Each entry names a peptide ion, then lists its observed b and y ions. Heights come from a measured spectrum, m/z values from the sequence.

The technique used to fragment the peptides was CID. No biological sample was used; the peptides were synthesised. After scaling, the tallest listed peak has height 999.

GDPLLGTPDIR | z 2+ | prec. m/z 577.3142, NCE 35
270.108(20) b3
288.203(110) y2
383.193(100) b4
491.290(569) y9^2
496.277(929) b5
500.283(260) y4
548.803(30) y10^2
553.298(140) b6
601.330(150) y5
654.346(180) b7
658.352(999) y6
771.436(190) y7
866.425(50) b9
884.520(20) y8
979.509(20) b10

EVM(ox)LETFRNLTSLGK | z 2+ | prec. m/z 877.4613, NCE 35
404.250(666) y4
505.298(666) y5
732.425(333) y7
763.406(666) y13^2
812.940(333) y14^2
1035.595(333) y9
1136.541(999) b9
1249.625(666) b10
1265.685(333) y11
1350.672(666) b11
1550.788(666) b13
1607.810(333) b14

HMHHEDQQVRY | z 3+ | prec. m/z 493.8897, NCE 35
169.595(10) y2^2
182.081(50) y1
269.107(430) b2
272.116(180) b4^2
283.158(20) y4^2
336.637(559) b5^2
338.182(370) y2
347.188(30) y5^2
394.151(919) b6^2
404.701(70) y6^2
406.166(210) b3
437.251(270) y3
458.180(549) b7^2
469.222(50) y7^2
522.209(100) b8^2
537.752(999) y8^2
543.224(230) b4
565.309(310) y4
606.281(490) y9^2
649.794(60) b10^2
671.802(270) y10^2
672.267(320) b5
693.368(420) y5
787.294(60) b6
808.395(380) y6
937.437(200) y7
1074.496(50) y8

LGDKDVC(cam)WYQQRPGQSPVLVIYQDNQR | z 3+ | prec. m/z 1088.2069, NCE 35
414.235(40) b4
417.220(200) y3
529.262(100) b5
532.247(30) y4
628.330(120) b6
660.306(50) y5
672.867(20) y11^2
775.364(120) b12^2
788.361(100) b7
823.369(310) y6
823.891(130) b13^2
852.402(30) b14^2
857.450(130) y15^2
916.431(110) b15^2
935.500(440) y16^2
936.453(490) y7
959.947(90) b16^2
974.440(130) b8
999.529(150) y17^2
1008.473(10) b17^2
1035.522(200) y8
1058.007(200) b18^2
1063.559(360) y18^2
1114.549(130) b19^2
1137.503(140) b9
1145.090(629) y19^2
1148.606(180) y9
1164.084(330) b20^2
1220.626(190) b21^2
1238.130(579) y20^2
1247.674(40) y10
1265.562(70) b10
1302.157(80) b22^2
1318.145(999) y21^2
1344.727(260) y11
1366.187(50) b23^2
1367.680(729) y22^2
1393.620(80) b11
1423.700(260) b24^2
1425.193(470) y23^2
1431.759(80) y12
1480.722(20) b25^2
1489.240(30) y24^2
1544.751(40) b26^2
1546.754(20) y25^2
1549.722(100) b12
1559.818(20) y13
1713.892(90) y15